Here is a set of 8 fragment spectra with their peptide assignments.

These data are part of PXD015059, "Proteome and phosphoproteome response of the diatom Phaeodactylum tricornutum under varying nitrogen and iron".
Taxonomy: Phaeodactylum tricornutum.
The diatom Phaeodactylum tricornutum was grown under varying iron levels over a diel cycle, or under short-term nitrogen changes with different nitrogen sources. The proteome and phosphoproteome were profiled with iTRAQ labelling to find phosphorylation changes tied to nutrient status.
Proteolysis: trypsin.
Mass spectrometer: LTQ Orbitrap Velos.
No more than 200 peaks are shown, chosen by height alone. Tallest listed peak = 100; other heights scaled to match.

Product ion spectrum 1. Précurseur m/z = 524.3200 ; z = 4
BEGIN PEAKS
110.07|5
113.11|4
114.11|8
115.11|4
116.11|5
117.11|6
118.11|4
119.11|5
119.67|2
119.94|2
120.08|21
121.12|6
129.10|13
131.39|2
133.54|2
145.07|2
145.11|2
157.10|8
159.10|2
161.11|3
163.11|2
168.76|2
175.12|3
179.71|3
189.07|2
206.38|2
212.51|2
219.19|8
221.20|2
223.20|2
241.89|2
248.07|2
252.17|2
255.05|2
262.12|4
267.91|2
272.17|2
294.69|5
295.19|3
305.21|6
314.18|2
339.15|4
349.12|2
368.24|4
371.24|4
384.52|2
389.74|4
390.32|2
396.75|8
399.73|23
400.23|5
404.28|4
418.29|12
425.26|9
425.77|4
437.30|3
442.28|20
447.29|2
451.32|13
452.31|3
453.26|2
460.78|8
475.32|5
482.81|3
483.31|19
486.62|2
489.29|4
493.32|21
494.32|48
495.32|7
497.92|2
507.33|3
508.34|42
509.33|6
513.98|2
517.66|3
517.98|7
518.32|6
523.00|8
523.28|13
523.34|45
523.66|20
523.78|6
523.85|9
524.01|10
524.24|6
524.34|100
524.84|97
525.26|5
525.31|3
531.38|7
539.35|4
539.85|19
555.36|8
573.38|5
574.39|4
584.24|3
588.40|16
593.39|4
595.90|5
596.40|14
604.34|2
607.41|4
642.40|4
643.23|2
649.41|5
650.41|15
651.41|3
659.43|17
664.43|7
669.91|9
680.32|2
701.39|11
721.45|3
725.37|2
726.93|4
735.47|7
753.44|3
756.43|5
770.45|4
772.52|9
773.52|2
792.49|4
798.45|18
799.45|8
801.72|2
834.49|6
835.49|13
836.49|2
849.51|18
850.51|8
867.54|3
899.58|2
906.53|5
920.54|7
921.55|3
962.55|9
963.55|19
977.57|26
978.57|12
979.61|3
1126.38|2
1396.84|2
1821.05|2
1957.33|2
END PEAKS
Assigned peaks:
- 175.12: y1 +R
- 272.17: y2 +P
- 371.24: y3 +V
- 442.28: y4 +A
- 555.36: y5 +L
- 642.40: y6 +S
- 756.43: y7 +N
- 483.31: b3 2+ +[+304.2054]-K[+304.2054]LD
- 539.85: b4 2+ +L
- 596.40: b5 2+ +I
- 669.91: b6 2+ +M[+15.9949]
- 726.93: b7 2+ +N
- 770.45: b8 2+ +S
- 425.26: y4-NH3
- 305.21: intact tag
- 113.11: reporter
- 114.11: reporter
- 115.11: reporter
- 116.11: reporter
- 117.11: reporter
- 118.11: reporter
- 119.11: reporter
- 121.12: reporter
First choice: [+304.2054]-K[+304.2054]LDLIM[+15.9949]NSLAVPR, probability 99%
Modifications: an iTRAQ 8-plex tag on the N-terminus, an iTRAQ 8-plex tag on K1 and oxidation on M6
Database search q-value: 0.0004
Protein match: UTP-monosaccharide-1-phosphate uridylyltransferase (PTTT1_LOCUS11130, A0A8J9S4W7)

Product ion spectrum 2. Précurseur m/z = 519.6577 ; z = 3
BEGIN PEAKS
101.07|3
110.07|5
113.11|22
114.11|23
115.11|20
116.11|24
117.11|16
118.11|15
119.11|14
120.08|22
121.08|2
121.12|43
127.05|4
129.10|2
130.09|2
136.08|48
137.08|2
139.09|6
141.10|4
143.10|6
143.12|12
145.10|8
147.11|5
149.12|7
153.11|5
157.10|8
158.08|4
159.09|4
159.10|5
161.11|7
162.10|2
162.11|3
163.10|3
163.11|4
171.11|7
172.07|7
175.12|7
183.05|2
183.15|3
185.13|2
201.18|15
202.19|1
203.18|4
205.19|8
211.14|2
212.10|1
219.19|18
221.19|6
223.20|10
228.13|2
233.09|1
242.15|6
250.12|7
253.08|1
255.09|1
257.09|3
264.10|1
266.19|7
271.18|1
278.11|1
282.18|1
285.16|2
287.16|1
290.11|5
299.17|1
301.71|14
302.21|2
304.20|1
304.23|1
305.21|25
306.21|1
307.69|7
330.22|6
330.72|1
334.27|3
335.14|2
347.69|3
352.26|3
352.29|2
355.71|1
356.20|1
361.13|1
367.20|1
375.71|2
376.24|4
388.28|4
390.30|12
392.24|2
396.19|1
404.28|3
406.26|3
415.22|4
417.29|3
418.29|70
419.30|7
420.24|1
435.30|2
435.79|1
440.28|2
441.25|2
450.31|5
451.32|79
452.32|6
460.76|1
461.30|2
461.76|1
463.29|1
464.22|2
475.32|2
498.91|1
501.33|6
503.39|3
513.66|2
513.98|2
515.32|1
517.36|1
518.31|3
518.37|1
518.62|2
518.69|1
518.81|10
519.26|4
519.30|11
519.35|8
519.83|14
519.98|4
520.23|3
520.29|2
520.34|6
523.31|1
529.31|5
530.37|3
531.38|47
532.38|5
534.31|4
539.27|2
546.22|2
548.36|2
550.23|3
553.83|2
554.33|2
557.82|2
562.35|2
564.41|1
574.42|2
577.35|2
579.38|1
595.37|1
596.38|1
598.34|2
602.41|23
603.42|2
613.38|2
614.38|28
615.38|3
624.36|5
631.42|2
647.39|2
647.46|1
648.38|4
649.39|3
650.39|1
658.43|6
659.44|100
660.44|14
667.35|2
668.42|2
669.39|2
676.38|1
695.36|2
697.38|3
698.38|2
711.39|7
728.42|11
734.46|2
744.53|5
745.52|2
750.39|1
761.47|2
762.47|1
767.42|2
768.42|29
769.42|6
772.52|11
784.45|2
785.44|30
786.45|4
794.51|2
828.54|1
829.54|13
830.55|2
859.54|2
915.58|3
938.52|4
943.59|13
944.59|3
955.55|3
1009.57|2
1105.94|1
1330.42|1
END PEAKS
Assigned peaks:
- 451.32: y1 +K[+304.2054]
- 614.38: y2 +Y
- 307.69: y2 2+
- 728.42: y3 +N
- 785.44: y4 +G
- 955.55: y6 +GL
- 418.29: b1 +[+304.2054]-I
- 531.38: b2 +L
- 602.41: b3 +A
- 659.44: b4 +G
- 772.52: b5 +L
- 829.54: b6 +G
- 943.59: b7 +N
- 711.39: y3-NH3
- 356.20: y3-NH3 2+
- 768.42: y4-NH3
- 441.25: y5-NH3 2+
- 938.52: y6-NH3
- 390.30: a1
- 503.39: a2
- 574.42: a3
- 744.53: a5
- 513.98: prec-NH3 3+
- 143.12: int GL-CO
- 171.11: int GL
- 172.07: int GN
- 185.13: int LA
- 228.13: int GLG
- 242.15: int LAG
- 250.12: int NY-CO
- 278.11: int NY
- 285.16: int LGN
- 335.14: int GNY
- 136.08: imm. Y
- 305.21: intact tag
- 113.11: reporter
- 114.11: reporter
- 115.11: reporter
- 116.11: reporter
- 117.11: reporter
- 118.11: reporter
- 119.11: reporter
- 121.12: reporter
- 137.08: imm. Y iso1
- 306.21: intact tag iso1
- 419.30: b1 iso1
- 452.32: y1 iso1
- 532.38: b2 iso1
- 603.42: b3 iso1
- 615.38: y2 iso1
- 660.44: b4 iso1
- 769.42: y4-NH3 iso1
- 786.45: y4 iso1
- 830.55: b6 iso1
- 944.59: b7 iso1
First choice: [+304.2054]-ILAGLGNYK[+304.2054], probability 99%
Modifications: an iTRAQ 8-plex tag on the N-terminus and an iTRAQ 8-plex tag on K9
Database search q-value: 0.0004
Protein match: Clu domain-containing protein (PHATRDRAFT_43732, B7FT97)

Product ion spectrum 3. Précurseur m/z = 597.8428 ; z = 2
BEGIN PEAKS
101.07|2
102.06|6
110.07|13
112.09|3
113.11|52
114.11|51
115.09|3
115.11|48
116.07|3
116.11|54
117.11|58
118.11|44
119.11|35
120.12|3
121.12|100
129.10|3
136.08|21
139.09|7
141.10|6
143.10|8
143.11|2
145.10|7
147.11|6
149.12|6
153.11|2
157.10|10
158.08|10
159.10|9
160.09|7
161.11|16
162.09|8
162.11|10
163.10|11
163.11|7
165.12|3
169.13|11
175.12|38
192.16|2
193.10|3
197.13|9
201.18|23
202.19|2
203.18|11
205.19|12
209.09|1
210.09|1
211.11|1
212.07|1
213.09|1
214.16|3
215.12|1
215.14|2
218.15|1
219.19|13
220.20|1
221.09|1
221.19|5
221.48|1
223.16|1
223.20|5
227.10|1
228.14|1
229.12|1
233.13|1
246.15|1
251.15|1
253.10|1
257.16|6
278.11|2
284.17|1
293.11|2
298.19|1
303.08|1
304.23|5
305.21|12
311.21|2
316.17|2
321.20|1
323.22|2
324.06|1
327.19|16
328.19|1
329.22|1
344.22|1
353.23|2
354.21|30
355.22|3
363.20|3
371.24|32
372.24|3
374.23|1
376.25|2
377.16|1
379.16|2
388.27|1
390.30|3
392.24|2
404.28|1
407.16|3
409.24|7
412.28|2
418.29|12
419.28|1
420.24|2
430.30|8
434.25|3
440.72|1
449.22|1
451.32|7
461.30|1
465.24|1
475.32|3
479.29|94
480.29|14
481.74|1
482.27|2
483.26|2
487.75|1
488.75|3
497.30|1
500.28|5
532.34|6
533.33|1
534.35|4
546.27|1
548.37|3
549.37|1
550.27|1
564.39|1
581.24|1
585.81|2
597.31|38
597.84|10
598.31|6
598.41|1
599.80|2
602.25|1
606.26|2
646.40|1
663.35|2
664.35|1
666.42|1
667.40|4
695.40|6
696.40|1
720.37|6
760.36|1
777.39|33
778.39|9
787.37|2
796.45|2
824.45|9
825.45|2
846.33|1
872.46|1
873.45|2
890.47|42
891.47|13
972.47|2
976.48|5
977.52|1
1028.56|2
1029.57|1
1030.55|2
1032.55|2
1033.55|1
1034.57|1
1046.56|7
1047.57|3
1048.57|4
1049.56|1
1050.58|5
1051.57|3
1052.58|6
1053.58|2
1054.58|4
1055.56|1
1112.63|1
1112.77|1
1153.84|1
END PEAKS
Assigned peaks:
- 175.12: y1 +R
- 371.24: y3 +PV
- 500.28: y4 +E
- 663.35: y5 +Y
- 720.37: y6 +G
- 777.39: y7 +G
- 418.29: b1 +[+304.2054]-I
- 475.32: b2 +G
- 532.34: b3 +G
- 695.40: b4 +Y
- 824.45: b5 +E
- 257.16: y2-NH3
- 353.23: y3-H2O
- 354.21: y3-NH3
- 482.27: y4-H2O
- 483.26: y4-NH3
- 760.36: y7-NH3
- 390.30: a1
- 796.45: a5
- 597.84: prec 2+
- 278.11: int GGY
- 407.16: int GGYE
- 102.06: imm. E
- 112.09: imm. R-NH3
- 136.08: imm. Y
- 113.11: reporter
- 114.11: reporter
- 115.11: reporter
- 116.11: reporter
- 117.11: reporter
- 118.11: reporter
- 119.11: reporter
- 120.12: reporter
- 121.12: reporter
- 355.22: y3-NH3 iso1
- 372.24: y3 iso1
- 664.35: y5 iso1
- 696.40: b4 iso1
- 778.39: y7 iso1
- 825.45: b5 iso1
First choice: [+304.2054]-IGGYEPVR, probability 99%
Modifications: an iTRAQ 8-plex tag on the N-terminus
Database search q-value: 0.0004
Protein match: serine--tRNA ligase (PTTT1_LOCUS16383, A0A8J9TAC3)

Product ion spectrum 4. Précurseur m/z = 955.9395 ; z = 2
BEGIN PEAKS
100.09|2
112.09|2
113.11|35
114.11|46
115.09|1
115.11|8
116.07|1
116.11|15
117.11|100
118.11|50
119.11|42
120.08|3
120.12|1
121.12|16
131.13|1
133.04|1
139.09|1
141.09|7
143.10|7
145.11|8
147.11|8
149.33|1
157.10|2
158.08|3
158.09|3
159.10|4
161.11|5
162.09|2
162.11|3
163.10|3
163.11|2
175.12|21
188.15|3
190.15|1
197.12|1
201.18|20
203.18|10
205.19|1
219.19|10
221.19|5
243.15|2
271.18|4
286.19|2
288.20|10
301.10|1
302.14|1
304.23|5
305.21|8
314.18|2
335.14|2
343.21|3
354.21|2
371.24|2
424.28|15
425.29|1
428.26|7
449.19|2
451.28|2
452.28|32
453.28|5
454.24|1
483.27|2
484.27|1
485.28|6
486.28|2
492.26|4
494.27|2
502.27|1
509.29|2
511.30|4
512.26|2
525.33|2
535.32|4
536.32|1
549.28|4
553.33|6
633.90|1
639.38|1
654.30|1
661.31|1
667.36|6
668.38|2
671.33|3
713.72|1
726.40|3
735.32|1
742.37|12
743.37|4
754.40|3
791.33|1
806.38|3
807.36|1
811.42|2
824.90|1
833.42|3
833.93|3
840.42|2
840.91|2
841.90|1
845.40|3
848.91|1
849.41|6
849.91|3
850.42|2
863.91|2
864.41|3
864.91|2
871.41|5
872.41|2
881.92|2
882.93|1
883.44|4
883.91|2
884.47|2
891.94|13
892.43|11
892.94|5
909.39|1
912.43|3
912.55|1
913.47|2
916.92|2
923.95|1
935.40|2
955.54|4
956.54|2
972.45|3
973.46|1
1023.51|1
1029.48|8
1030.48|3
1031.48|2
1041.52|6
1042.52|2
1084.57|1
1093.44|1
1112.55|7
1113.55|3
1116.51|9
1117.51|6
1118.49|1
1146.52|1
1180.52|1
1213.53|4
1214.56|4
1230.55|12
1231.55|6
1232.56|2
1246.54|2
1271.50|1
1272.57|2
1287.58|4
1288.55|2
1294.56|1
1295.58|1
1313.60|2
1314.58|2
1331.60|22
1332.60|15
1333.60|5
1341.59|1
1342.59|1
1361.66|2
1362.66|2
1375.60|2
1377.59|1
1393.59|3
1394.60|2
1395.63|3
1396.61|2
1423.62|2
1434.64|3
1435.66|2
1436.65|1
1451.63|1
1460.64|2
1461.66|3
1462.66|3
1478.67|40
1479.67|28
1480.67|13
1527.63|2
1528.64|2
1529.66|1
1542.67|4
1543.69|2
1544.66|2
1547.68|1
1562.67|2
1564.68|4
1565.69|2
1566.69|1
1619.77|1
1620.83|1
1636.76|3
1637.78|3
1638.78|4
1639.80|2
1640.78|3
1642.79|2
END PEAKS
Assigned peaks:
- 175.12: y1 +R
- 288.20: y2 +I
- 492.26: y4 +GM[+15.9949]
- 452.28: b1 +[+304.2054]-F
- 553.33: b2 +T
- 667.36: b3 +N
- 754.40: b4 +S
- 811.42: b5 +G
- 1041.52: b7 +TE
- 1112.55: b8 +A
- 1272.57: b9 +C[+57.0215]
- 158.09: y1-NH3
- 271.18: y2-NH3
- 371.24: y3-CH4SO
- 428.26: y4-CH4SO
- 735.32: y6-CH4SO
- 935.40: y8-CH4SO
- 535.32: b2-H2O
- 1023.51: b7-H2O
- 424.28: a1
- 525.33: a2
- 639.38: a3
- 726.40: a4
- 302.14: int TEA
- 112.09: imm. R-NH3
- 133.04: imm. C(cam)
- 305.21: intact tag
- 113.11: reporter
- 114.11: reporter
- 115.11: reporter
- 116.11: reporter
- 117.11: reporter
- 118.11: reporter
- 119.11: reporter
- 120.12: reporter
- 121.12: reporter
- 425.29: a1 iso1
- 453.28: b1 iso1
- 536.32: b2-H2O iso1
- 1042.52: b7 iso1
- 1113.55: b8 iso1
First choice: [+304.2054]-FTNSGTEAC[+57.0215]M[+15.9949]GM[+15.9949]IR, probability 99%
Modifications: an iTRAQ 8-plex tag on the N-terminus, carbamidomethylation on C9, oxidation on M10 and oxidation on M12
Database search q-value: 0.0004
Protein match: glutamate-1-semialdehyde 2,1-aminomutase (PTTT1_LOCUS9835, A0A8J9S1V9)

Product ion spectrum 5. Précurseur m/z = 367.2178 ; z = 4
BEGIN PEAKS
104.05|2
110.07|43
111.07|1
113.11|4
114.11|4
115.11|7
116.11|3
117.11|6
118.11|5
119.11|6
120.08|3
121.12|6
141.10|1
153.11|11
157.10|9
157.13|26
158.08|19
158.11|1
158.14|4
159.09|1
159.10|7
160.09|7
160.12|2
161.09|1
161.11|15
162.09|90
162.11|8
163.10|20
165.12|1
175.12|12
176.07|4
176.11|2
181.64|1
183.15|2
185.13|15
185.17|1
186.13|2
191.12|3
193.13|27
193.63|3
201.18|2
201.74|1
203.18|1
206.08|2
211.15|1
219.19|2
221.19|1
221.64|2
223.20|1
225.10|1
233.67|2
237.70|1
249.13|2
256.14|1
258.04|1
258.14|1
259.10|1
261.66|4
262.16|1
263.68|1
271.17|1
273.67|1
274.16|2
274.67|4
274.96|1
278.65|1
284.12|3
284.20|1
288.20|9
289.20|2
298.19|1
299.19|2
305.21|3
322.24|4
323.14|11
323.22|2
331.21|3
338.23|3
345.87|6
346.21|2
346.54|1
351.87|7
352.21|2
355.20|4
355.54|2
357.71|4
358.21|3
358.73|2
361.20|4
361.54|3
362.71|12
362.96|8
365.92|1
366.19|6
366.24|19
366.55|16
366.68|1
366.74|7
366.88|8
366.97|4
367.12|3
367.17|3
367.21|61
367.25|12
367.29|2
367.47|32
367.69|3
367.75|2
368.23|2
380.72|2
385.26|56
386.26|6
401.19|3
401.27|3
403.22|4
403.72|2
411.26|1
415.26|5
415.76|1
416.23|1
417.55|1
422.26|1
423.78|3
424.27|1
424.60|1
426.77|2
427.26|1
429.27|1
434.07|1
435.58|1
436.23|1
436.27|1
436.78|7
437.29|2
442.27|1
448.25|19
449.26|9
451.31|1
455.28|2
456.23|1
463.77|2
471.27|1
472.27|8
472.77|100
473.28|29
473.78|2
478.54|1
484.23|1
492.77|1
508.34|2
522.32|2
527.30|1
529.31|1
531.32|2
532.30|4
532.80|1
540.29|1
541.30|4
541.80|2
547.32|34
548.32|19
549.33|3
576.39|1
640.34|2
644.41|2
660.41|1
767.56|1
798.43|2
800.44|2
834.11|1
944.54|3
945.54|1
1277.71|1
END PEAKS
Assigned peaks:
- 175.12: y1 +R
- 288.20: y2 +I
- 385.26: y3 +P
- 193.13: y3 2+
- 522.32: y4 +H
- 261.66: y4 2+
- 403.22: y7 2+ +PAD
- 274.67: b2 2+ +[+304.2054]-SR
- 331.21: b3 2+ +L
- 415.26: b5 2+ +PA
- 944.54: b6 +D
- 472.77: b6 2+
- 541.30: b7 2+ +H
- 361.20: b7 3+
- 271.17: y2-NH3
- 529.31: y9-NH3 2+
- 531.32: b2-NH3
- 644.41: b3-NH3
- 463.77: b6-H2O 2+
- 532.30: b7-H2O 2+
- 362.71: prec-H2O 4+
- 362.96: prec-NH3 4+
- 183.15: int LP-CO
- 211.15: int LP
- 284.12: int PAD
- 110.07: imm. H
- 305.21: intact tag
- 113.11: reporter
- 114.11: reporter
- 115.11: reporter
- 116.11: reporter
- 117.11: reporter
- 118.11: reporter
- 119.11: reporter
- 121.12: reporter
- 111.07: imm. H iso1
- 193.63: y3 2+ iso1
- 262.16: y4 2+ iso1
- 289.20: y2 iso1
- 361.54: b7 3+ iso1
- 386.26: y3 iso1
- 403.72: y7 2+ iso1
- 415.76: b5 2+ iso1
- 473.28: b6 2+ iso1
- 473.78: b6 2+ iso2
- 532.80: b7-H2O 2+ iso1
- 541.80: b7 2+ iso1
- 945.54: b6 iso1
First choice: [+304.2054]-SRLPADHPIR, probability 99%
Modifications: an iTRAQ 8-plex tag on the N-terminus
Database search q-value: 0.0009
Protein match: Solute carrier protein 4 family (ptSLC4-6, L8AX97)

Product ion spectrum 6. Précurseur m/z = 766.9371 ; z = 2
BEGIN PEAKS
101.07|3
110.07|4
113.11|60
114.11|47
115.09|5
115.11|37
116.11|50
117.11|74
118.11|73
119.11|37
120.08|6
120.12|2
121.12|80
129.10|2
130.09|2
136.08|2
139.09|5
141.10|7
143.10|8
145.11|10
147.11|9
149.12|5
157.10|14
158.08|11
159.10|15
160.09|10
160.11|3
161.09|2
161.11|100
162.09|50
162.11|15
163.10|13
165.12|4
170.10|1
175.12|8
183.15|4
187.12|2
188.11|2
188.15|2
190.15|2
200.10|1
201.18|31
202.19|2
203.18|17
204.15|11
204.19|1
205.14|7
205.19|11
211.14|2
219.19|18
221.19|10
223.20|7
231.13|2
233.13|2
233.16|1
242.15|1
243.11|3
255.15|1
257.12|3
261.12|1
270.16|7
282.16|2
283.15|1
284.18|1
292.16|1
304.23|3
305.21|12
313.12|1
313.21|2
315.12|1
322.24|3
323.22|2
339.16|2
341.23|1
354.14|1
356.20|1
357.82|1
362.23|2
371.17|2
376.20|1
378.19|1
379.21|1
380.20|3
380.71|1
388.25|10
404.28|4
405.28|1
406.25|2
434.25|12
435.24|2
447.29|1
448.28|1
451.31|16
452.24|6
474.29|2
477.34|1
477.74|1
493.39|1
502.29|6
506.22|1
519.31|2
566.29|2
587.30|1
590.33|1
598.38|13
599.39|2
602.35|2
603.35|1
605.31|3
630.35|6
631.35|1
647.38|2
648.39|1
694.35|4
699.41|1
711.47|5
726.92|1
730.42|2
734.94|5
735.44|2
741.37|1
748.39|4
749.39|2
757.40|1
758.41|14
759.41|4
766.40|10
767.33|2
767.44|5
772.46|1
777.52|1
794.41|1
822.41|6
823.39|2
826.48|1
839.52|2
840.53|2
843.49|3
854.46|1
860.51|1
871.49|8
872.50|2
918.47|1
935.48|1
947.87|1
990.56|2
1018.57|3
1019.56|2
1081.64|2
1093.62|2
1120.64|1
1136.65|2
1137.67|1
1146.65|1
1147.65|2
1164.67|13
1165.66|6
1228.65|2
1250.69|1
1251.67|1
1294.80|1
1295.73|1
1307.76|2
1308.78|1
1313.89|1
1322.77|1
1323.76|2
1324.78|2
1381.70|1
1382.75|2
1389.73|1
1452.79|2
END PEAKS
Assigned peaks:
- 451.31: y1 +K[+304.2054]
- 598.38: y2 +F
- 711.47: y3 +I
- 839.52: y4 +Q
- 1081.64: y6 +NQ
- 452.24: b1 +[+304.2054]-M[+15.9949]
- 566.29: b2 +N
- 694.35: b3 +Q
- 822.41: b4 +Q
- 935.48: b5 +I
- 502.29: b2-CH4SO
- 630.35: b3-CH4SO
- 871.49: b5-CH4SO
- 918.47: b5-NH3
- 794.41: a4
- 734.94: prec-CH4SO 2+
- 758.41: prec-NH3 2+
- 101.07: imm. Q
- 305.21: intact tag
- 113.11: reporter
- 114.11: reporter
- 115.11: reporter
- 116.11: reporter
- 117.11: reporter
- 118.11: reporter
- 119.11: reporter
- 120.12: reporter
- 121.12: reporter
- 599.39: y2 iso1
- 631.35: b3-CH4SO iso1
- 735.44: prec-CH4SO 2+ iso1
- 840.53: y4 iso1
- 872.50: b5-CH4SO iso1
First choice: [+304.2054]-M[+15.9949]NQQIFK[+304.2054], probability 90%
Modifications: an iTRAQ 8-plex tag on the N-terminus, oxidation on M1 and an iTRAQ 8-plex tag on K7
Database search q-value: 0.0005
Protein match: Uncharacterized protein (PTTT1_LOCUS40910, A0A8J9STI4)

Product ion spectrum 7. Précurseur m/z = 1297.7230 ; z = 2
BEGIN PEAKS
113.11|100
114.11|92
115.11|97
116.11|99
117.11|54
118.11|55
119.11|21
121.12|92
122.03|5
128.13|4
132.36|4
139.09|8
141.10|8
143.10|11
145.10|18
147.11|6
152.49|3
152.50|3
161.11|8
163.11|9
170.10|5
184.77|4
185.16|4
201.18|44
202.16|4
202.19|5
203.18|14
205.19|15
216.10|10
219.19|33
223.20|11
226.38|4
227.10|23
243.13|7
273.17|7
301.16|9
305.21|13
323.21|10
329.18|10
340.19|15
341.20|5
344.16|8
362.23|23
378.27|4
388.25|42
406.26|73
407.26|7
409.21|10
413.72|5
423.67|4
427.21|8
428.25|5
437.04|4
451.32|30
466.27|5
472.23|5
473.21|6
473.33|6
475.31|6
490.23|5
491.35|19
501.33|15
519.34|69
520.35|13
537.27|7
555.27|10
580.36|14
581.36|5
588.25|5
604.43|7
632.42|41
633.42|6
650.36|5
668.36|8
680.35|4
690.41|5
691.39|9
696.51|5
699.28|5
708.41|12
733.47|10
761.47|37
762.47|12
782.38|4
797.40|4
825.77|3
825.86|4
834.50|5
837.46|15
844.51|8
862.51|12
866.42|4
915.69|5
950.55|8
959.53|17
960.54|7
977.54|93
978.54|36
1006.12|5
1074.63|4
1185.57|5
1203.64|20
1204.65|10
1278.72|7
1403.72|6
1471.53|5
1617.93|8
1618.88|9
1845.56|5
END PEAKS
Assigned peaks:
- 451.32: y1 +K[+304.2054]
- 580.36: y2 +E
- 708.41: y3 +Q
- 837.46: y4 +E
- 950.55: y5 +I
- 1278.72: y8 +SQL
- 406.26: b1 +[+304.2054]-T
- 519.34: b2 +L
- 632.42: b3 +L
- 761.47: b4 +E
- 862.51: b5 +T
- 977.54: b6 +D
- 1203.64: b8 +PE
- 690.41: y3-H2O
- 691.39: y3-NH3
- 501.33: b2-H2O
- 844.51: b5-H2O
- 959.53: b6-H2O
- 378.27: a1
- 491.35: a2
- 604.43: a3
- 216.10: int SQ
- 227.10: int PE
- 243.13: int LE
- 329.18: int LSQ
- 340.19: int PEL
- 668.36: int PELSQL
- 305.21: intact tag
- 113.11: reporter
- 114.11: reporter
- 115.11: reporter
- 116.11: reporter
- 117.11: reporter
- 118.11: reporter
- 119.11: reporter
- 121.12: reporter
- 407.26: b1 iso1
- 520.35: b2 iso1
- 581.36: y2 iso1
- 633.42: b3 iso1
- 762.47: b4 iso1
- 960.54: b6-H2O iso1
- 978.54: b6 iso1
First choice: [+304.2054]-TLLETDPELSQLIEQEK[+304.2054], probability 99%
Modifications: an iTRAQ 8-plex tag on the N-terminus and an iTRAQ 8-plex tag on K17
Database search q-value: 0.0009
Protein match: Serine hydroxymethyltransferase-like domain-containing protein (PTTT1_LOCUS3760, A0A8J9WYX8)

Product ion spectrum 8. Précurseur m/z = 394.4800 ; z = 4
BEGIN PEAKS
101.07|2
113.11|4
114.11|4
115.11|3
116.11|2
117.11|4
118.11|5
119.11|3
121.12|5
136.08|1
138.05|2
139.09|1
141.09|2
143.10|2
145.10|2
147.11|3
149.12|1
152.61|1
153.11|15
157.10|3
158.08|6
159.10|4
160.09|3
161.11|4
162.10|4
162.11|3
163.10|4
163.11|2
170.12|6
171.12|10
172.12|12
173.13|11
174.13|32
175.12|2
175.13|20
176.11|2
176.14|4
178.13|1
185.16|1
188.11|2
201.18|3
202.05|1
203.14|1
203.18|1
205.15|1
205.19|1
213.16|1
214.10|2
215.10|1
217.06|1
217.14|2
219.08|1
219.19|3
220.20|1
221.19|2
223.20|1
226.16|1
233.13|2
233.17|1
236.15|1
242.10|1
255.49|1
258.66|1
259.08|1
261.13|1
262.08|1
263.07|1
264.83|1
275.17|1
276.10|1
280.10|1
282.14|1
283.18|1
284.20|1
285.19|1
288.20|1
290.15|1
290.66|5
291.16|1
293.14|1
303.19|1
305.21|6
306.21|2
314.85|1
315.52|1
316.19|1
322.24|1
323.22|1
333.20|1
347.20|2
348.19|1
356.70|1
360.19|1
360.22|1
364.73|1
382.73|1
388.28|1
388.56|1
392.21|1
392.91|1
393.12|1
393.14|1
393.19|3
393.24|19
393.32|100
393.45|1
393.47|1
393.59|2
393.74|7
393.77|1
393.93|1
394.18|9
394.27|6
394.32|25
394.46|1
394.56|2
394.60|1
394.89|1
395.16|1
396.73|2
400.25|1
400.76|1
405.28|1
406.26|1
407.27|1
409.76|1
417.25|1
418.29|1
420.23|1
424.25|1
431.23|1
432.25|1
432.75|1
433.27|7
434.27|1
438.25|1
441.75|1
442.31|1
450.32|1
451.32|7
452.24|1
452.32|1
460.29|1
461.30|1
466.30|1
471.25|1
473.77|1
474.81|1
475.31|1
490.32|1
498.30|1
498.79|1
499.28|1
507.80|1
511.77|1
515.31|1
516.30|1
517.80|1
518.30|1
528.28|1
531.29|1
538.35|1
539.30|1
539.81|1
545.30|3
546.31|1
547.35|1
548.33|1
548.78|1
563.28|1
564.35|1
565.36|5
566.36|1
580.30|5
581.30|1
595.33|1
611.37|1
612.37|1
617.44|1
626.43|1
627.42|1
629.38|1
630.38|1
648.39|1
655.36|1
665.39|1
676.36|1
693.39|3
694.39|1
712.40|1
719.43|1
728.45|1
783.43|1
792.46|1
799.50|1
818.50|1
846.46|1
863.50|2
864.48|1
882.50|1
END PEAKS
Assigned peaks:
- 451.32: y1 +K[+304.2054]
- 226.16: y1 2+
- 565.36: y2 +N
- 283.18: y2 2+
- 712.40: y3 +M[+15.9949]
- 356.70: y3 2+
- 783.43: y4 +A
- 882.50: y5 +V
- 441.75: y5 2+
- 498.30: y6 2+ +I
- 433.27: b1 +[+304.2054]-Q
- 580.30: b2 +M[+15.9949]
- 693.39: b3 +I
- 792.46: b4 +V
- 863.50: b5 +A
- 547.35: y2-H2O
- 548.33: y2-NH3
- 648.39: y3-CH4SO
- 348.19: y3-NH3 2+
- 719.43: y4-CH4SO
- 818.50: y5-CH4SO
- 409.76: y5-CH4SO 2+
- 516.30: b2-CH4SO
- 563.28: b2-NH3
- 676.36: b3-NH3
- 799.50: b5-CH4SO
- 846.46: b5-NH3
- 405.28: a1
- 665.39: a3
- 101.07: imm. Q
- 305.21: intact tag
- 113.11: reporter
- 114.11: reporter
- 115.11: reporter
- 116.11: reporter
- 117.11: reporter
- 118.11: reporter
- 119.11: reporter
- 121.12: reporter
- 306.21: intact tag iso1
- 434.27: b1 iso1
- 452.32: y1 iso1
- 498.79: y6 2+ iso1
- 566.36: y2 iso1
- 581.30: b2 iso1
- 694.39: b3 iso1
First choice: [+304.2054]-QM[+15.9949]IVAM[+15.9949]NK[+304.2054], probability 90%
Modifications: an iTRAQ 8-plex tag on the N-terminus, oxidation on M2, oxidation on M6 and an iTRAQ 8-plex tag on K8
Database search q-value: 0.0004
Protein match: Elongation factor 1 alpha (Q5EUA2)